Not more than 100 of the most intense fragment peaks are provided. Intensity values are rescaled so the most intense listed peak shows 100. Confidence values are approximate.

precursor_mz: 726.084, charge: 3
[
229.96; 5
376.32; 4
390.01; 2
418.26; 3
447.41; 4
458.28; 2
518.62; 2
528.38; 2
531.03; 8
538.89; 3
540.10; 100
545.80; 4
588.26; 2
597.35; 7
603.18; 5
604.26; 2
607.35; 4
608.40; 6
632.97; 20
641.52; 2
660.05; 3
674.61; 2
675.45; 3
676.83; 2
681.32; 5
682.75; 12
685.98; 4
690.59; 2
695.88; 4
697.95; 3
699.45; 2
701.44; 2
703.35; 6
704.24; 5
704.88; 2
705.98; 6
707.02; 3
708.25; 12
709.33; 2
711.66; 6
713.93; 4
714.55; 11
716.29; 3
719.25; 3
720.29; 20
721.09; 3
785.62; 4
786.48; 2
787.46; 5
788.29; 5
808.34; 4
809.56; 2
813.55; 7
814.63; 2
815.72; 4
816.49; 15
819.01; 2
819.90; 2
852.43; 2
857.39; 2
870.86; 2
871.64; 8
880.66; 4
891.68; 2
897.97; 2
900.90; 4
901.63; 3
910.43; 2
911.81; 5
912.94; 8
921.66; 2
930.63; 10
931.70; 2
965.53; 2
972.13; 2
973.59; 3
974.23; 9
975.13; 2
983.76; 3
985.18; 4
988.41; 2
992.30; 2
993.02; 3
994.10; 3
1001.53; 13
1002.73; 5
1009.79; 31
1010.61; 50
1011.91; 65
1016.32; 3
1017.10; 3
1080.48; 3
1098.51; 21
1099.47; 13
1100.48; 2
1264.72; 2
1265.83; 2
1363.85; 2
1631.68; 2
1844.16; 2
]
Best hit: [+229.1629]-STQGPIVADK[+229.1629]NC[+57.0215]AK[+229.1629]
ID confidence: 99%
Modifications: a TMT 6/10/11-plex tag on the N-terminus, a TMT 6/10/11-plex tag on K10, carbamidomethylation on C12 and a TMT 6/10/11-plex tag on K14
From protein: Proteasome subunit beta type-2 (PUP1, P25043)
Position in protein: 49-62
Neutral mass: 2175.230 Da
Residues the ladder does not order: Q3-G4, P5-I6, K10-N11
Identified fragments: 376.32 y1+ | 447.41 y2+ | 607.35 y3+ | 540.10 y5++ | 1264.72 y7+ | 632.97 y7++ | 1363.85 y8+ | 682.75 y8++ | 787.46 y10++ | 930.63 y13++ | 418.26 b2+ | 813.55 b6+ | 983.76 b8+ | 1098.51 b9+ | 720.29 p-H2O+++ | 814.63 b6+ isotope | 1099.47 b9+ isotope

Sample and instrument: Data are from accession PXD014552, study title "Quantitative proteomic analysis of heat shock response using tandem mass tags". This sample is of Saccharomyces cerevisiae origin. Sample conditions: run type: fraction series; method: TMT 2-plex, multinotch SPS-MS3, Orbitrap Fusion; fraction: fraction 20. Expect fragment mass errors of up to 0.5 m/z.